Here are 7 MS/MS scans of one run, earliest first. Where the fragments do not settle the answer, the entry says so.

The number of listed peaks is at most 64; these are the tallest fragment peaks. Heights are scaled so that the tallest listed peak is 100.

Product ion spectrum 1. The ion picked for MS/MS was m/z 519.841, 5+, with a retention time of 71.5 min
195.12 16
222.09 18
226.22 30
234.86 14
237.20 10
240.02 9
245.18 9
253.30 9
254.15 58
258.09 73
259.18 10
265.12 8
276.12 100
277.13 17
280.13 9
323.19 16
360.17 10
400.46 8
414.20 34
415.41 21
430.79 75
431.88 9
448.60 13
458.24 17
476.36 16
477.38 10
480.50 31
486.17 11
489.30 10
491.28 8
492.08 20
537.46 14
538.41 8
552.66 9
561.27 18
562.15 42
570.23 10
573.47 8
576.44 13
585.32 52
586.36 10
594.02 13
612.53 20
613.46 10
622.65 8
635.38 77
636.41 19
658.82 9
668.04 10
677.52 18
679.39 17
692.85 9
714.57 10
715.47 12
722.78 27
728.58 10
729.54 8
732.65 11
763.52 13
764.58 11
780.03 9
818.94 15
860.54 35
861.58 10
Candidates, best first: {"RPC(cam)FSDLTLDETYVPKPFDEK + a calcium ion in place of two protons (+37.947 Da) (site open)": "90%"}
Annotated peaks:
195.12 16 unknown
222.09 18 unknown
226.22 30 a_2
234.86 14 unknown
237.20 10 unknown
240.02 9 unknown
245.18 9 unknown
253.30 9 unknown
254.15 58 b_2
258.09 73 unknown
259.18 10 unknown
265.12 8 unknown
276.12 100 y_2
277.13 17 unknown
280.13 9 unknown
323.19 16 unknown
360.17 10 unknown
400.46 8 unknown
414.20 34 b_3
415.41 21 unknown
430.79 75 y_7^2+
431.88 9 unknown
448.60 13 unknown
458.24 17 unknown
476.36 16 unknown
477.38 10 unknown
480.50 31 y_8^2+
486.17 11 unknown
489.30 10 b_8^2+
491.28 8 unknown
492.08 20 unknown
537.46 14 unknown
538.41 8 unknown
552.66 9 unknown
561.27 18 b_4
562.15 42 unknown
570.23 10 unknown
573.47 8 unknown
576.44 13 unknown
585.32 52 unknown
586.36 10 unknown
594.02 13 unknown
612.53 20 y_10^2+
613.46 10 unknown
622.65 8 unknown
635.38 77 y_5
636.41 19 y_5 M+1
658.82 9 unknown
668.04 10 unknown
677.52 18 unknown
679.39 17 unknown
692.85 9 unknown
714.57 10 unknown
715.47 12 unknown
722.78 27 unknown
728.58 10 unknown
729.54 8 unknown
732.65 11 unknown
763.52 13 unknown
764.58 11 unknown
780.03 9 unknown
818.94 15 b_13^2+
860.54 35 y_7 or y_14^2+
861.58 10 unknown

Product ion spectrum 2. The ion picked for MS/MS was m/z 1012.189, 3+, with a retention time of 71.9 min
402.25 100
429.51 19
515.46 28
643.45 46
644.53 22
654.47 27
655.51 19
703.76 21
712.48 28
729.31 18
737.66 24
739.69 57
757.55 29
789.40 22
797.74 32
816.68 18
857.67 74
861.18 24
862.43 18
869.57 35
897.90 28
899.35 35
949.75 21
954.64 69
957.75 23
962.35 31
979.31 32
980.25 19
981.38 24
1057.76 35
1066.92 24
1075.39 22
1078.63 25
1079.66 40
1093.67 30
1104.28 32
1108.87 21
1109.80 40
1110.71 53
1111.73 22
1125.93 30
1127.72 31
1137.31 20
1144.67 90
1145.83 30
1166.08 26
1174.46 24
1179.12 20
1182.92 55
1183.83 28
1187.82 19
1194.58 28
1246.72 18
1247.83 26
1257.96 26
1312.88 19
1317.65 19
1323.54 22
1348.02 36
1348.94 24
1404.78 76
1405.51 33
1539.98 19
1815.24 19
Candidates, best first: {"QVLSNENTQLNSNN(deam)GYLSTVTIKIPASK": "80%", "QVLSNENTQLNSN(deam)NGYLSTVTIKIPASK": "10%", "QVLSNENTQLN(deam)SNNGYLSTVTIKIPASK": "5%"}
The peaks do not settle the modification site.
Annotated peaks, assuming the first:
402.25 100 y_4
429.51 19 y_8^2+
515.46 28 y_5
643.45 46 y_6
644.53 22 y_6 M+1
654.47 27 unknown
655.51 19 unknown
703.76 21 unknown
712.48 28 unknown
729.31 18 unknown
737.66 24 unknown
739.69 57 y_14^2+
757.55 29 unknown
789.40 22 unknown
797.74 32 unknown
816.68 18 unknown
857.67 74 y_8
861.18 24 unknown
862.43 18 unknown
869.57 35 unknown
897.90 28 y_17^2+
899.35 35 unknown
949.75 21 unknown
954.64 69 y_18^2+
957.75 23 unknown
962.35 31 unknown
979.31 32 unknown
980.25 19 unknown
981.38 24 unknown
1057.76 35 y_10
1066.92 24 unknown
1075.39 22 y_20^2+
1078.63 25 unknown
1079.66 40 unknown
1093.67 30 unknown
1104.28 32 unknown
1108.87 21 unknown
1109.80 40 unknown
1110.71 53 unknown
1111.73 22 unknown
1125.93 30 y_21^2+
1127.72 31 b_10
1137.31 20 unknown
1144.67 90 y_11
1145.83 30 y_11 M+1
1166.08 26 unknown
1174.46 24 unknown
1179.12 20 unknown
1182.92 55 y_22^2+
1183.83 28 unknown
1187.82 19 b_22-H2O^2+
1194.58 28 unknown
1246.72 18 unknown
1247.83 26 unknown
1257.96 26 y_12
1312.88 19 unknown
1317.65 19 b_24^2+
1323.54 22 unknown
1348.02 36 y_25^2+
1348.94 24 unknown
1404.78 76 unknown
1405.51 33 unknown
1539.98 19 unknown
1815.24 19 unknown

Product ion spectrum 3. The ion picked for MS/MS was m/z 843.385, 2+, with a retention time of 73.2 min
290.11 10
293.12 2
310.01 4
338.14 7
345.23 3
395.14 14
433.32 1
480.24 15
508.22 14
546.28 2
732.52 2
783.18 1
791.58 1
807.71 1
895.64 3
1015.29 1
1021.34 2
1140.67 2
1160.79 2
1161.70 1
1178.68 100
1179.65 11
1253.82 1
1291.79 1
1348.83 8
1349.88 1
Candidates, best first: {"YC(pam)GIPGEYWLGNDK": "75%"}
Annotated peaks:
290.11 10 unknown
293.12 2 unknown
310.01 4 a_2
338.14 7 b_2
345.23 3 unknown
395.14 14 b_3
433.32 1 y_4
480.24 15 a_4
508.22 14 b_4
546.28 2 unknown
732.52 2 y_6
783.18 1 unknown
791.58 1 b_7
807.71 1 unknown
895.64 3 y_7
1015.29 1 unknown
1021.34 2 unknown
1140.67 2 b_9
1160.79 2 unknown
1161.70 1 unknown
1178.68 100 y_10
1179.65 11 y_10 M+1
1253.82 1 unknown
1291.79 1 unknown
1348.83 8 y_12
1349.88 1 y_12 M+1

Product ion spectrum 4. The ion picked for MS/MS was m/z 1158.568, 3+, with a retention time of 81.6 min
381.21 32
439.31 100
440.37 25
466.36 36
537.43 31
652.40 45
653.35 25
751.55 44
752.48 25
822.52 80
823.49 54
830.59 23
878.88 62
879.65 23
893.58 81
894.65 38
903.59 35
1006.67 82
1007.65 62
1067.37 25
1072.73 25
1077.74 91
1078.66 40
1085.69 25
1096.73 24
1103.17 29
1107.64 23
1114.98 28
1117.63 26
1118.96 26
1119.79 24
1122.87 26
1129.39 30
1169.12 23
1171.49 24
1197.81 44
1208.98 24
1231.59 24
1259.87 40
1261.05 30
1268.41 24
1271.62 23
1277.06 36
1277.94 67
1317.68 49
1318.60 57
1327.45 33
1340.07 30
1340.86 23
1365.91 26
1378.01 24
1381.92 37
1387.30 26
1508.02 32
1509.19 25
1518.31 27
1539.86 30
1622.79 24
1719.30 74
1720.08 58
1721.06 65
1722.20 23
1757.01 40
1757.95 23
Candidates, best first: {"IPLDPIAGYKEPAC(cam)DDPDTEQAALAAVDYINK": "90%"}
Modifications: carbamidomethylation on C14
Protein's organism: Ovis aries
Annotated peaks:
381.21 32 unknown
439.31 100 b_4
440.37 25 b_4 M+1
466.36 36 unknown
537.43 31 y_4
652.40 45 y_5
653.35 25 y_5 M+1
751.55 44 y_6
752.48 25 y_6 M+1
822.52 80 y_7
823.49 54 y_7 M+1
830.59 23 unknown
878.88 62 b_16^2+
879.65 23 unknown
893.58 81 y_8
894.65 38 y_8 M+1
903.59 35 unknown
1006.67 82 y_9
1007.65 62 y_9 M+1
1067.37 25 unknown
1072.73 25 unknown
1077.74 91 y_10
1078.66 40 y_10 M+1
1085.69 25 unknown
1096.73 24 unknown
1103.17 29 unknown
1107.64 23 unknown
1114.98 28 unknown
1117.63 26 unknown
1118.96 26 unknown
1119.79 24 unknown
1122.87 26 unknown
1129.39 30 unknown
1169.12 23 unknown
1171.49 24 unknown
1197.81 44 b_11
1208.98 24 unknown
1231.59 24 unknown
1259.87 40 unknown
1261.05 30 unknown
1268.41 24 unknown
1271.62 23 unknown
1277.06 36 unknown
1277.94 67 unknown
1317.68 49 unknown
1318.60 57 unknown
1327.45 33 unknown
1340.07 30 unknown
1340.86 23 unknown
1365.91 26 b_13
1378.01 24 y_25^2+
1381.92 37 unknown
1387.30 26 unknown
1508.02 32 unknown
1509.19 25 unknown
1518.31 27 y_28^2+
1539.86 30 unknown
1622.79 24 unknown
1719.30 74 unknown
1720.08 58 unknown
1721.06 65 unknown
1722.20 23 unknown
1757.01 40 unknown
1757.95 23 unknown

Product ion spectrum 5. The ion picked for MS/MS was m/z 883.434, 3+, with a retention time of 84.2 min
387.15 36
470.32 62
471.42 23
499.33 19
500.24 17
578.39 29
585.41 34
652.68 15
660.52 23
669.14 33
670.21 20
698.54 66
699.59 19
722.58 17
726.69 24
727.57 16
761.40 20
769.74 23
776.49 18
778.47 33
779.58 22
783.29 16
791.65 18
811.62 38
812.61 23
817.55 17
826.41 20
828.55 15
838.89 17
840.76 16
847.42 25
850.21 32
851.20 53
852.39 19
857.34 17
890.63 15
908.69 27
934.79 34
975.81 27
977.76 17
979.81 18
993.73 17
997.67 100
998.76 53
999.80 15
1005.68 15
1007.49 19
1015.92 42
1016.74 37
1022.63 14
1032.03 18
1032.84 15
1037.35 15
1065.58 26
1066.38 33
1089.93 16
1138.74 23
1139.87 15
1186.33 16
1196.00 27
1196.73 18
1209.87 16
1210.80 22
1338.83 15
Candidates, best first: {"YDAM(ox)ALGNHEFDN(deam)GVEGLIDPLLK": "35%", "YDAM(ox)ALGNHEFDNGVEGLIDPLLK at M+1": "30%"}
The extra dalton could be deamidation or an isotope peak.
Annotated peaks, assuming the first:
387.15 36 unknown
470.32 62 y_4
471.42 23 y_4 M+1
499.33 19 y_9^2+
500.24 17 unknown
578.39 29 unknown
585.41 34 y_5
652.68 15 unknown
660.52 23 unknown
669.14 33 unknown
670.21 20 unknown
698.54 66 y_6
699.59 19 y_6 M+1
722.58 17 unknown
726.69 24 unknown
727.57 16 unknown
761.40 20 unknown
769.74 23 unknown
776.49 18 unknown
778.47 33 unknown
779.58 22 unknown
783.29 16 unknown
791.65 18 unknown
811.62 38 y_7
812.61 23 y_7 M+1
817.55 17 b_15-H2O^2+
826.41 20 b_15^2+
828.55 15 unknown
838.89 17 unknown
840.76 16 unknown
847.42 25 unknown
850.21 32 unknown
851.20 53 unknown
852.39 19 unknown
857.34 17 unknown
890.63 15 unknown
908.69 27 unknown
934.79 34 unknown
975.81 27 unknown
977.76 17 unknown
979.81 18 unknown
993.73 17 unknown
997.67 100 y_9
998.76 53 y_9 M+1
999.80 15 unknown
1005.68 15 unknown
1007.49 19 unknown
1015.92 42 unknown
1016.74 37 unknown
1022.63 14 unknown
1032.03 18 unknown
1032.84 15 unknown
1037.35 15 unknown
1065.58 26 unknown
1066.38 33 unknown
1089.93 16 b_20^2+
1138.74 23 b_21^2+
1139.87 15 unknown
1186.33 16 unknown
1196.00 27 unknown
1196.73 18 unknown
1209.87 16 unknown
1210.80 22 unknown
1338.83 15 unknown

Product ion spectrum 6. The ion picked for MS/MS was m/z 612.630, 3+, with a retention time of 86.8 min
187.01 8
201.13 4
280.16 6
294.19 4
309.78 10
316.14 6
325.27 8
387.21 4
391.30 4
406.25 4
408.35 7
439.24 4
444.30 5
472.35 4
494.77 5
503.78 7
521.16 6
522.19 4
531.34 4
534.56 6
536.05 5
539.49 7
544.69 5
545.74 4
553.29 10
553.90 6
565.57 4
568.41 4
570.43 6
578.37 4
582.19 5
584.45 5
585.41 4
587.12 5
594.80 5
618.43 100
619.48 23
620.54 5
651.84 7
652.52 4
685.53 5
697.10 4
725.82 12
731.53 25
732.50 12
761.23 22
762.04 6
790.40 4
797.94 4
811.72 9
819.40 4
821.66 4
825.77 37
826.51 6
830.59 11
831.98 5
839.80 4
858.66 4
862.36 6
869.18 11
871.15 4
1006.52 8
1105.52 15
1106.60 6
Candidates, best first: {"DAEAFYASEVLPINFK + a sodium ion in place of a proton (+21.982 Da) (site open)": "90%"}
Protein's organism: Ovis aries
Annotated peaks:
187.01 8 unknown
201.13 4 unknown
280.16 6 unknown
294.19 4 y_2
309.78 10 y_5^2+
316.14 6 b_3
325.27 8 unknown
387.21 4 b_4
391.30 4 y_3-NH3
406.25 4 unknown
408.35 7 y_3
439.24 4 unknown
444.30 5 unknown
472.35 4 unknown
494.77 5 unknown
503.78 7 b_9^2+
521.16 6 unknown
522.19 4 unknown
531.34 4 unknown
534.56 6 unknown
536.05 5 unknown
539.49 7 unknown
544.69 5 unknown
545.74 4 unknown
553.29 10 b_10^2+
553.90 6 unknown
565.57 4 unknown
568.41 4 unknown
570.43 6 y_10^2+
578.37 4 unknown
582.19 5 unknown
584.45 5 unknown
585.41 4 unknown
587.12 5 unknown
594.80 5 unknown
618.43 100 y_5
619.48 23 y_5 M+1
620.54 5 unknown
651.84 7 unknown
652.52 4 unknown
685.53 5 unknown
697.10 4 unknown
725.82 12 y_12^2+
731.53 25 y_6
732.50 12 y_6 M+1
761.23 22 y_13^2+
762.04 6 unknown
790.40 4 unknown
797.94 4 unknown
811.72 9 unknown
819.40 4 unknown
821.66 4 unknown
825.77 37 y_14^2+
826.51 6 unknown
830.59 11 y_7
831.98 5 unknown
839.80 4 unknown
858.66 4 unknown
862.36 6 unknown
869.18 11 unknown
871.15 4 unknown
1006.52 8 b_9
1105.52 15 b_10
1106.60 6 b_10 M+1

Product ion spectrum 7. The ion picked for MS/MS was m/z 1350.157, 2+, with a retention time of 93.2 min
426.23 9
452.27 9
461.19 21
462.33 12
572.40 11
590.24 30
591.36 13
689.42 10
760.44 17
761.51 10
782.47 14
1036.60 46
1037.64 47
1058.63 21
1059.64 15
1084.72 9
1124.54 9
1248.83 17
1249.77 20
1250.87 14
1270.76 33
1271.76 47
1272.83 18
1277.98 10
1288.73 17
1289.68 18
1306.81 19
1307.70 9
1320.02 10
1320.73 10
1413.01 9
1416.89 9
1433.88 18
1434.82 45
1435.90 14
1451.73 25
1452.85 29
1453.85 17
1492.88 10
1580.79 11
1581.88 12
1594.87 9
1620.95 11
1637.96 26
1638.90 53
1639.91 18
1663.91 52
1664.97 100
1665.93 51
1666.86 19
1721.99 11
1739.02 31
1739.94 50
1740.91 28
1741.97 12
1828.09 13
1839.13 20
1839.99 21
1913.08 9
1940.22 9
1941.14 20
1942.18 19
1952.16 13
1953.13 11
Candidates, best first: no reliable match

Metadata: The sample under study is from Ovis aries. The sample: strain: Ile-de-France; material: granulosa cells from preovulatory follicles; fraction: gel band 2. Digestion of the proteins employed trypsin. The experiment used LTQ Orbitrap Velos as its mass spectrometer. MS2 resolution: low (0.5 m/z tolerance).